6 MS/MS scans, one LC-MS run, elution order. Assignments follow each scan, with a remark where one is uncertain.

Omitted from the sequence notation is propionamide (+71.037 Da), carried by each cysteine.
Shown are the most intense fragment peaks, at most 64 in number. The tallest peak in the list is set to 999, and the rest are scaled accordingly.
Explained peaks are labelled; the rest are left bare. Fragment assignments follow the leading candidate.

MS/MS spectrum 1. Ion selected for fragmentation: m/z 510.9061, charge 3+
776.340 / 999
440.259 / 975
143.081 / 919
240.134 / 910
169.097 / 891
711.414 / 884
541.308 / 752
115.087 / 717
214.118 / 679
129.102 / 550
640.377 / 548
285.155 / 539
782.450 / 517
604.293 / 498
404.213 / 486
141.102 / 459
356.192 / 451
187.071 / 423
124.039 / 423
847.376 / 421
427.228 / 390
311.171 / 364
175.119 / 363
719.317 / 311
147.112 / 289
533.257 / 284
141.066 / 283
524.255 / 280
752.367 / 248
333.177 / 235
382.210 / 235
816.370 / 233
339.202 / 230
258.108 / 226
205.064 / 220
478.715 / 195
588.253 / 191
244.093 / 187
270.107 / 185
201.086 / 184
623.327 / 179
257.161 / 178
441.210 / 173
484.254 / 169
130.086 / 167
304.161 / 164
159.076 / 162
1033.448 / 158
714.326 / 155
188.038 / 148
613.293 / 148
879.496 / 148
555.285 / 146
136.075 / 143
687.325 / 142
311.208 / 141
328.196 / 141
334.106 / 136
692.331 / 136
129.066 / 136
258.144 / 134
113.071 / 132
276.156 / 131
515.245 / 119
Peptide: unknown

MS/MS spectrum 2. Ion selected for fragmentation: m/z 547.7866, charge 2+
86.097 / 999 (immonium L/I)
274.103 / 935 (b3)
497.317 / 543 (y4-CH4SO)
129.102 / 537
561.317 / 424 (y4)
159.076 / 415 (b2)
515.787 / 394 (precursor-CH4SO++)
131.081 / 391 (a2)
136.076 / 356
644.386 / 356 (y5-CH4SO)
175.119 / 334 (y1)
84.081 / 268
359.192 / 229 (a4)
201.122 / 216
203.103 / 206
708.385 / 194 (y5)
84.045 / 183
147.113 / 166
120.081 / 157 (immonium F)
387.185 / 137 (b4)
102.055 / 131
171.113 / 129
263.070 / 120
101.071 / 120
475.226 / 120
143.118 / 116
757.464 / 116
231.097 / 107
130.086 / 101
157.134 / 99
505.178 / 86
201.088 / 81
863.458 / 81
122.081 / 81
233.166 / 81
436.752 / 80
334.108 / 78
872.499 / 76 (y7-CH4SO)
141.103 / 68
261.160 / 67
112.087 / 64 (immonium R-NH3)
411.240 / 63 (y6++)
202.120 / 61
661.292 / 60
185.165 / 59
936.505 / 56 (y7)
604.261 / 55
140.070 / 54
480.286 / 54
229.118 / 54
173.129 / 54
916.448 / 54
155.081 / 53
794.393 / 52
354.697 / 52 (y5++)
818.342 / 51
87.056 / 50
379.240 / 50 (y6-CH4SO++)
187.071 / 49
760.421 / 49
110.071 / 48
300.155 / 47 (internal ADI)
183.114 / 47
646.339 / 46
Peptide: SADIFPK[Methyl]M[Oxidation]R
Chance of being right: 85%
Monoisotopic mass: 1093.5590 Da
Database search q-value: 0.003

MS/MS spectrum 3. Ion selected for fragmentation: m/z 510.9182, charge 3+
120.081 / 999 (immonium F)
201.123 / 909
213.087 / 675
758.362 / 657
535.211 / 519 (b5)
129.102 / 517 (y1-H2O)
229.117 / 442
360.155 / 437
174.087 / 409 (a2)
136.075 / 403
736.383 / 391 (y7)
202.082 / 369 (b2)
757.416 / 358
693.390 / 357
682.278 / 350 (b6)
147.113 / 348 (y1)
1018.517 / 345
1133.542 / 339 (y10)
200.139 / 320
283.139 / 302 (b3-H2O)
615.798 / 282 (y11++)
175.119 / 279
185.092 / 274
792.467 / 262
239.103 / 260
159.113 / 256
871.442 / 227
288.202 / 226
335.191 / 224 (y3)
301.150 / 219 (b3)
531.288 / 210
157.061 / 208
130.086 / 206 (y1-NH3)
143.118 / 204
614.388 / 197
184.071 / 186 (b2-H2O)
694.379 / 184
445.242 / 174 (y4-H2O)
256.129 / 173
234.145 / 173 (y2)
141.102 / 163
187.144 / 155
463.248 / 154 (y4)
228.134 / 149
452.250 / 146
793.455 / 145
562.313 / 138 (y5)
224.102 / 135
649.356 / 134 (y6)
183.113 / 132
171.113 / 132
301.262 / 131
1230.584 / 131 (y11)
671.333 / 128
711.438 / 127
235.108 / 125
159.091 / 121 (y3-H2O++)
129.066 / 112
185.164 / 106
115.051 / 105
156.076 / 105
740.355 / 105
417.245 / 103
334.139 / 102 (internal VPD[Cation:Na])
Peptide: NSVPDFISSVQTSK with a sodium ion in place of a proton (+21.982 Da) (unlocalised)
Chance of being right: 90%

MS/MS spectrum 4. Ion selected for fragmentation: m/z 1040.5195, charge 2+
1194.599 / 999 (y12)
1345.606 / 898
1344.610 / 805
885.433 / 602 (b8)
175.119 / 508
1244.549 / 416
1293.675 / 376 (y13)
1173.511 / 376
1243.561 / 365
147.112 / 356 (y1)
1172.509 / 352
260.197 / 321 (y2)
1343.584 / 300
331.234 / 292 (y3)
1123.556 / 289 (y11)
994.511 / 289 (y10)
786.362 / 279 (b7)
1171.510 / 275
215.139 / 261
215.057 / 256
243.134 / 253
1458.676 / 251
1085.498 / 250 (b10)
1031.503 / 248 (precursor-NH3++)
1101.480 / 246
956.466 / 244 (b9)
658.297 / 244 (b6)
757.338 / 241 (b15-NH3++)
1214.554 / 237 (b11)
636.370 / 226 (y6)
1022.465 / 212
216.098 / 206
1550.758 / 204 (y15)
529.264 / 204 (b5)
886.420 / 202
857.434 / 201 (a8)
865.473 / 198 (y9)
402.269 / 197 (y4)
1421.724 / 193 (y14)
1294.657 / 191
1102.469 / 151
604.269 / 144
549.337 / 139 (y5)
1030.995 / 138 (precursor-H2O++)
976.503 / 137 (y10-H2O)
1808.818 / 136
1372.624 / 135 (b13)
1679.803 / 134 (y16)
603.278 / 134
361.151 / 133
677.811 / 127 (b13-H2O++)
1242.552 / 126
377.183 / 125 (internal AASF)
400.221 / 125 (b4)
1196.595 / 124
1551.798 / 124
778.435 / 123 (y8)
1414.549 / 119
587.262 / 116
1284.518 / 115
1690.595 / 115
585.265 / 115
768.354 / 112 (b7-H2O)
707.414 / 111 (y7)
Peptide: KAAEEEQVAEESAASFAALK as its M+1 isotope
Chance of being right: 99%
Monoisotopic mass: 2078.0168 Da
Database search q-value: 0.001

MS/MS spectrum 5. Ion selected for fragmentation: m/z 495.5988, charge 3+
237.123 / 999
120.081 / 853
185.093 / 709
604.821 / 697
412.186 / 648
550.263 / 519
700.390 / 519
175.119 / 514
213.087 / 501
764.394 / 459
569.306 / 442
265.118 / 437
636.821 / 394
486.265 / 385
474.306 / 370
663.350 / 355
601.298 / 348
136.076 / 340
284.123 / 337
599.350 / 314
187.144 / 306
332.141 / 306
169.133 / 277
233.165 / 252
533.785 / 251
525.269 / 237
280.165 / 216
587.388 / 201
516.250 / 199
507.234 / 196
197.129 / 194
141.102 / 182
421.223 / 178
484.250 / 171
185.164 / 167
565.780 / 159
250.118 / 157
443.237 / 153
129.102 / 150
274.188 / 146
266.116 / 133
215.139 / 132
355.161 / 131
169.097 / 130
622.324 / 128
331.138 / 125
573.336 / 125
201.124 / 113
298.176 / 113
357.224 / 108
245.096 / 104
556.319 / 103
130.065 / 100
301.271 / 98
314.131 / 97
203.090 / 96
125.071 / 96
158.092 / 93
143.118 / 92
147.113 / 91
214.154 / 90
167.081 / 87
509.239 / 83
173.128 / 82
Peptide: no confident match

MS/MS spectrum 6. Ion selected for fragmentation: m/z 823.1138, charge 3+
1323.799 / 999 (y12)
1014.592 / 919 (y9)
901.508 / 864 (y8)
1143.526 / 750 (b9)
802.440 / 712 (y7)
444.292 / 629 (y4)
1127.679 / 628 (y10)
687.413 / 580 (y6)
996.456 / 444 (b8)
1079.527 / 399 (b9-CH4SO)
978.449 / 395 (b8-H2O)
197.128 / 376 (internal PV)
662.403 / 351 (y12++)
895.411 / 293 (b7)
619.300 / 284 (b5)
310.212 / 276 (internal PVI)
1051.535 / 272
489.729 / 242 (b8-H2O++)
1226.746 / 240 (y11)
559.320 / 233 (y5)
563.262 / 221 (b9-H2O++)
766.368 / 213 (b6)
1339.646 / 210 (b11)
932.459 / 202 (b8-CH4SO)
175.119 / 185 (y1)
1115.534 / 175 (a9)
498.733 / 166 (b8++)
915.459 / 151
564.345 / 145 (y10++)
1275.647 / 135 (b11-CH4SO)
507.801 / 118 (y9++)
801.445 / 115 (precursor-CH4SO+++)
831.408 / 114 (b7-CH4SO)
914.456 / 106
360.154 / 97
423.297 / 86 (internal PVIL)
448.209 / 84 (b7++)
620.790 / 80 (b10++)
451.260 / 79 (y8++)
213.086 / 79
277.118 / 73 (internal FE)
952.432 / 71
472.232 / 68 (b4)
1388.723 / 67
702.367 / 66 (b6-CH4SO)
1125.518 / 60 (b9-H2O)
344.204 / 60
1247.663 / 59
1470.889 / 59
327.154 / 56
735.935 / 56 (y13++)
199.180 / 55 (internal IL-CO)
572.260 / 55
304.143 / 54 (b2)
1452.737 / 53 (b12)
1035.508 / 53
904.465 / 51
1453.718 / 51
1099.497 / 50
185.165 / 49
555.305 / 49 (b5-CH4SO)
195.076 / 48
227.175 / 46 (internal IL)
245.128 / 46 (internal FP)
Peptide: RM[Oxidation]PAFFETFPVILVDKDGIVR as its M+1 isotope
Chance of being right: 98%
Monoisotopic mass: 2465.3141 Da
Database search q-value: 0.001

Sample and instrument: Conditions of this sample: method: Q Exactive HF. The proteins had been digested by trypsin. Which fragmentation method? HCD.